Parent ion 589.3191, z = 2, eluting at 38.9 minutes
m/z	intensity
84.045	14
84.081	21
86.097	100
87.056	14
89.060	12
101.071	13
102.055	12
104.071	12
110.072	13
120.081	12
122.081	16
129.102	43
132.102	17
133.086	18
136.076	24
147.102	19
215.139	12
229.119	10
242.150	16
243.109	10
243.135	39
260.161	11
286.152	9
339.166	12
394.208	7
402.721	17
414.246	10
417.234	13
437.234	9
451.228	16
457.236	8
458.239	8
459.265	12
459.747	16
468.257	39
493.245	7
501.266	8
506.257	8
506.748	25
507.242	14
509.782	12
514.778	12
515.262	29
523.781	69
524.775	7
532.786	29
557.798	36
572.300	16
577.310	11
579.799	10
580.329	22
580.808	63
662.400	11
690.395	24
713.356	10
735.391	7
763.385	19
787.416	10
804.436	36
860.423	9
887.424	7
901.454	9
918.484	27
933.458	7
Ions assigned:
y1 +L	132.102
y2 +Q	260.161
b2 +RE	286.152
b3 +K	414.246
b4 +Y	577.310
b5 +I	690.395
b6 +N	804.436
b6 2+	402.721
b7 +N	918.484
b7 2+	459.747
b8 2+ +Q	523.781
y2-H2O	242.150
y2-NH3	243.135
b6-NH3	787.416
b6-NH3 2+	394.208
b7-NH3	901.454
b7-NH3 2+	451.228
b8-NH3 2+	515.262
a5	662.400
precursor-NH3 2+	580.808
internal-NQ	243.109
E-H2O immonium	84.045
K-NH3 immonium	84.081
L/I immonium	86.097
N immonium	87.056
Q immonium	101.071
E immonium	102.055
Y immonium	136.076
Top candidate: REKYINNQL (firm, 99%)
Mods: none; Mass error: -1.3 ppm; Bond coverage: 7 of 8; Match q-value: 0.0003; Precursor neutral mass: 1176.624 Da; Order not fixed by the main ion series: R1-E2

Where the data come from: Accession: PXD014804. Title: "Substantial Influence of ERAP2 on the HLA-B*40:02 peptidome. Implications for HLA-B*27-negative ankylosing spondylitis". The sample was prepared from Homo sapiens. Experimental condition: strain: HMy2.C1R transfected with HLA-B*40:02; material: B lymphoblastoid cells; extract: HLA class I-bound peptides (W6/32 immunoaffinity, acid elution). No protease was used to prepare these peptides. The instrument was Q Exactive, and the fragmentation method was HCD.